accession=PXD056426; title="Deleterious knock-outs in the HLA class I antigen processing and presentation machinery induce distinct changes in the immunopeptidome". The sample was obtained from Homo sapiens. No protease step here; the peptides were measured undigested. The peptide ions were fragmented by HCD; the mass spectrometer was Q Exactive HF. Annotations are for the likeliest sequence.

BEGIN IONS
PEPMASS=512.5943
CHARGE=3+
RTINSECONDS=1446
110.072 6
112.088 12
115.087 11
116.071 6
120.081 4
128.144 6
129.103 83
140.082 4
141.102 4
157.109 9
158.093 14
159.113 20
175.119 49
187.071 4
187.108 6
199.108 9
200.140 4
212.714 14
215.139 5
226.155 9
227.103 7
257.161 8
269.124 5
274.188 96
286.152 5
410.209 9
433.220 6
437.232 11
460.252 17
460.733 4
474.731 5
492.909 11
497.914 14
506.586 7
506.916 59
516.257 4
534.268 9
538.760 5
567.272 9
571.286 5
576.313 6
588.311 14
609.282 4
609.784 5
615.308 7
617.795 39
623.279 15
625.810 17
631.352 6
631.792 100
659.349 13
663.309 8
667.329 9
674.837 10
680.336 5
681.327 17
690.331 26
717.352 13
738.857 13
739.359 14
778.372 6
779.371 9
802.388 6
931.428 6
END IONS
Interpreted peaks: 112.088 immonium R-NH3; 120.081 immonium F; 157.109 y1-H2O+; 158.093 y1-NH3+; 175.119 y1+; 187.071 int(GE); 257.161 y2-NH3+; 269.124 b2-NH3+; 274.188 y2+; 286.152 b2+; 410.209 b6++; 433.220 b3+; 437.232 y7++; 460.252 y4+; 474.731 b7++; 506.586 parent-H2O+++; 506.916 parent-NH3+++; 516.257 b4-H2O+; 534.268 b4+; 538.760 b8++; 567.272 b9++; 571.286 y5-NH3+; 588.311 y5+; 623.279 b10-NH3++; 625.810 y10++; 631.792 b10++; 663.309 b5+; 681.327 b11++; 690.331 y11++; 717.352 y6+; 802.388 b6-NH3+; 931.428 b7-NH3+
Interpretation: REFTEREQGEVR
Conf.: 0.99
Competing matches: -
Chemical formula: C63H102N22O23
Monoisotopic mass: 1534.7488 Da
Intensity explained: 61%
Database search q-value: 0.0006
Protein match: Ubiquitin carboxyl-terminal hydrolase isozyme L1 (UCHL1, P09936)
Protein's organism: Homo sapiens
Observed mass: 1534.761 Da
Order taken from the database: none